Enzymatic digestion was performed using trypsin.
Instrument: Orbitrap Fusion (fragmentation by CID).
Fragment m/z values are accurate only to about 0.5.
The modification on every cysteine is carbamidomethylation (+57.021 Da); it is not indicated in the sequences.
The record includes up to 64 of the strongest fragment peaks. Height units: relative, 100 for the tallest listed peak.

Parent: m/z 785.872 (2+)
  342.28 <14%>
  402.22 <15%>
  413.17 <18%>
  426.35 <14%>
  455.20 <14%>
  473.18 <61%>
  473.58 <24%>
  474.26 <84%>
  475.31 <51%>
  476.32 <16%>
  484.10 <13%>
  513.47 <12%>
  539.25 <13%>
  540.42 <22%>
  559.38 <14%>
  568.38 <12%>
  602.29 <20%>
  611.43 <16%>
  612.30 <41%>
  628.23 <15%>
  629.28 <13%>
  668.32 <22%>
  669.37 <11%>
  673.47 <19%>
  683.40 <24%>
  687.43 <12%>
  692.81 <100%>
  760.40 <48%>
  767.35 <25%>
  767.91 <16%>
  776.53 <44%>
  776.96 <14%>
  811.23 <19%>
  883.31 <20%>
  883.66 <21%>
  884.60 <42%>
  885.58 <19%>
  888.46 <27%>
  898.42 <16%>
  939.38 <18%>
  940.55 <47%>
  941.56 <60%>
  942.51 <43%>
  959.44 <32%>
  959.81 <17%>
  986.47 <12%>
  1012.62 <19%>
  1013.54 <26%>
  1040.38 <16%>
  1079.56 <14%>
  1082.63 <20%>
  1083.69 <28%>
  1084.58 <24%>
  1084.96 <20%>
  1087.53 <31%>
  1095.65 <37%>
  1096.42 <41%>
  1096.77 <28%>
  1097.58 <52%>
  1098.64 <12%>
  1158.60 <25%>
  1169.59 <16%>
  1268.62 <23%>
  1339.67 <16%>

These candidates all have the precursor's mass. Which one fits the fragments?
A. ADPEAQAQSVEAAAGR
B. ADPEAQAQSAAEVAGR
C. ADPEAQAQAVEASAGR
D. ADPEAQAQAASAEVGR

Answer: B
Match counts for b and y ions: 15 for A, 19 for B, 13 for C and 13 for D.

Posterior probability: 99%
What each peak is: 402.22 = y4, 413.17 = b4, 484.10 = b5, 602.29 = y6, 612.30 = b6, 673.47 = y7, 683.40 = b7, 692.81 = y14^2, 760.40 = y8, 776.53 = prec-H2O^2, 811.23 = b8, 888.46 = y9, 898.42 = b9, 959.44 = y10, 1040.38 = b11, 1087.53 = y11, 1158.60 = y12, 1169.59 = b12, 1268.62 = b13, 1339.67 = b14